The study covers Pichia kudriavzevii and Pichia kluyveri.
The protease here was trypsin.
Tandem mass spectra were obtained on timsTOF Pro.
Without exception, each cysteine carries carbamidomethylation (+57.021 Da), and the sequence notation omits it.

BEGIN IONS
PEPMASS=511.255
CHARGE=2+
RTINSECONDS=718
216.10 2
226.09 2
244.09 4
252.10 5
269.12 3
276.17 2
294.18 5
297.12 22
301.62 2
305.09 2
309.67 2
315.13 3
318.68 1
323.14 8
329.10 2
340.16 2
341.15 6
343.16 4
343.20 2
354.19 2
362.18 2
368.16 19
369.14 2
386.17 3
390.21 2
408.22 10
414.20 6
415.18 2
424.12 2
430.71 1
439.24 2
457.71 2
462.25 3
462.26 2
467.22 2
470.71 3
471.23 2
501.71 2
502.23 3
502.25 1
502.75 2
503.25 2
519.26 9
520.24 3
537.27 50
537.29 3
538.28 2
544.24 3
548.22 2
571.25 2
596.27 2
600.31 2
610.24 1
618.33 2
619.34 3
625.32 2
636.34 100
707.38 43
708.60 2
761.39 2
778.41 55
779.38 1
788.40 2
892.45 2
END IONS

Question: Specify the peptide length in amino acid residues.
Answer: Number of residues: 9.

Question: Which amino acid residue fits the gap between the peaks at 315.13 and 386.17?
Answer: The difference is 71.04, which corresponds to alanine (A), residue mass 71.04.

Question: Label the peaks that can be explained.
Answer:
y2 +FK: 294.18
y3 +N: 408.22
y4 +E: 537.27
y5 +V: 636.34
y6 +A: 707.38
y6++: 354.19
y7 +A: 778.41
y8 +N: 892.45
b2 +EN: 244.09
b3 +A: 315.13
b4 +A: 386.17
y4-H2O: 519.26
y4-NH3: 520.24
y5-H2O: 618.33
y5-H2O++: 309.67
y7-NH3: 761.39
b3-H2O: 297.12
b4-H2O: 368.16
b4-NH3: 369.14
b5-H2O: 467.22
b6-H2O: 596.27
a2: 216.10
precursor-H2O++: 502.25
VEN internal: 343.16
AVEN internal: 414.20
precursor-H2O++ isotope: 502.75

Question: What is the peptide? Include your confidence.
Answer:
* ENAAVENFK: firm

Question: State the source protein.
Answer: Uncharacterized protein (JL09_g867, A0A099P4L6, Pichia kudriavzevii), residues 15 to 23; the same sequence is also encoded elsewhere (other genes: 3).

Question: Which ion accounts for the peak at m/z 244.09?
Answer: The peak at m/z 244.09 comes from b2, that is, the first 2 residues (EN), charge 1+.